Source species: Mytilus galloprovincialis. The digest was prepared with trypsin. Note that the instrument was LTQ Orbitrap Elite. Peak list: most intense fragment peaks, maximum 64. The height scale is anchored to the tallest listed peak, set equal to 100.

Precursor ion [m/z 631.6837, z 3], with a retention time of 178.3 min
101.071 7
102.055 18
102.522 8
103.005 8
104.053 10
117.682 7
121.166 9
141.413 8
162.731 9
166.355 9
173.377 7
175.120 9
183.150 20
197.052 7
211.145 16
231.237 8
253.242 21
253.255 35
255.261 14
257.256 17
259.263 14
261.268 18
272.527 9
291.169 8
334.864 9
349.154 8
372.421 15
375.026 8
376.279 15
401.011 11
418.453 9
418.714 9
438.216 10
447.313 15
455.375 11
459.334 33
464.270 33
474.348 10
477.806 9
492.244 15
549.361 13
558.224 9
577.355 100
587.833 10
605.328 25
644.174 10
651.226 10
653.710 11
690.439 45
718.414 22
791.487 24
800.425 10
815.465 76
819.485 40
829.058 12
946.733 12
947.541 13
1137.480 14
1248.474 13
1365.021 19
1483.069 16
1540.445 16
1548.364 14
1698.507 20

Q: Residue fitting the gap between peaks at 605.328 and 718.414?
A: Here the gap is 113.086, a match for leucine or isoleucine (L/I) with its residue mass of 113.084.

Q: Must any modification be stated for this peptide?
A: Yes, report a TMT 6/10/11-plex tag on the N-terminus.

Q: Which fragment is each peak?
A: 175.120 y1, 492.244 y4, 605.328 y5, 718.414 y6, 815.465 y7, 464.270 b2, 577.355 b3, 690.439 b4, 819.485 b5, 947.541 b6, 549.361 a3, 791.487 a5, 101.071 imm(Q), 102.055 imm(E), 104.053 imm(M)

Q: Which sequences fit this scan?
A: [TMT6plex]-FSLLEQMPLIETSR
Probability: 0.99

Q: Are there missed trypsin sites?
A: None present.